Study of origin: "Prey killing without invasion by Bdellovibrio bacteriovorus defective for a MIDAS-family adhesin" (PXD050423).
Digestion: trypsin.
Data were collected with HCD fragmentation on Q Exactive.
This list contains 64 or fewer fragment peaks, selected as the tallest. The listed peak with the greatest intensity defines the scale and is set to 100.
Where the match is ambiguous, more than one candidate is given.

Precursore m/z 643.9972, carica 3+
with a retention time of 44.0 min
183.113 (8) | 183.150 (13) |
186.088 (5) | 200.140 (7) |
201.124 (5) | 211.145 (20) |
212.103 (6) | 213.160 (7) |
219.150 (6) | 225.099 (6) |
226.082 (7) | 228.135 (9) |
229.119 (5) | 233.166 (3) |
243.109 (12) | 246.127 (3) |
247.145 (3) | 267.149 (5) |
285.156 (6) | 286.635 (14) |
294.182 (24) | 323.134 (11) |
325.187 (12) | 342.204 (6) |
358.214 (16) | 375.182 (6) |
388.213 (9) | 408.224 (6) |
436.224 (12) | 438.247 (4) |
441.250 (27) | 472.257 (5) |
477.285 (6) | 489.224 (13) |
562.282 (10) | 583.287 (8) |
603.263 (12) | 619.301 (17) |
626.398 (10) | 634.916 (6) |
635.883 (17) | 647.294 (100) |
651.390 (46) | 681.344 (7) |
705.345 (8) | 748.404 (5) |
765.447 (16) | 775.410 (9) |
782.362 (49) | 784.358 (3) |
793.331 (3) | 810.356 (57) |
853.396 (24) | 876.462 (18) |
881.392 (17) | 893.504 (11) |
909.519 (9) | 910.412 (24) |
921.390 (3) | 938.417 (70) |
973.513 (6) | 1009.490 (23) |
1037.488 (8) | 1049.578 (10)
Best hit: RSMNTGYAGVQNPLFFK (0.90)
PTMs: none
Formula: C87H132N24O24S
Matched intensity: 70%
Neutral mass: 1928.970 Da
Identified fragments:
183.113 (8) n/a | 183.150 (13) internal PL-CO |
186.088 (5) n/a | 200.140 (7) internal VQ-CO |
201.124 (5) n/a | 211.145 (20) internal PL |
212.103 (6) internal NP | 213.160 (7) n/a |
219.150 (6) n/a | 225.099 (6) n/a |
226.082 (7) n/a | 228.135 (9) internal VQ |
229.119 (5) n/a | 233.166 (3) n/a |
243.109 (12) internal QN | 246.127 (3) n/a |
247.145 (3) n/a | 267.149 (5) n/a |
285.156 (6) internal GVQ | 286.635 (14) b5-H2O++ |
294.182 (24) y2+ | 323.134 (11) n/a |
325.187 (12) internal NPL | 342.204 (6) n/a |
358.214 (16) internal PLF | 375.182 (6) b3+ |
388.213 (9) n/a | 408.224 (6) n/a |
436.224 (12) n/a | 438.247 (4) n/a |
441.250 (27) y3+ | 472.257 (5) internal NPLF |
477.285 (6) n/a | 489.224 (13) b4+ |
562.282 (10) n/a | 583.287 (8) n/a |
603.263 (12) n/a | 619.301 (17) a6+ |
626.398 (10) n/a | 634.916 (6) n/a |
635.883 (17) n/a | 647.294 (100) b6+ |
651.390 (46) y5+ | 681.344 (7) n/a |
705.345 (8) n/a | 748.404 (5) y6-NH3+ |
765.447 (16) n/a | 775.410 (9) n/a |
782.362 (49) a7+ | 784.358 (3) n/a |
793.331 (3) b7-NH3+ | 810.356 (57) b7+ |
853.396 (24) a8+ | 876.462 (18) y7-NH3+ |
881.392 (17) b8+ | 893.504 (11) n/a |
909.519 (9) n/a | 910.412 (24) n/a |
921.390 (3) b9-NH3+ | 938.417 (70) b9+ |
973.513 (6) n/a | 1009.490 (23) a10+ |
1037.488 (8) b10+ | 1049.578 (10) y9+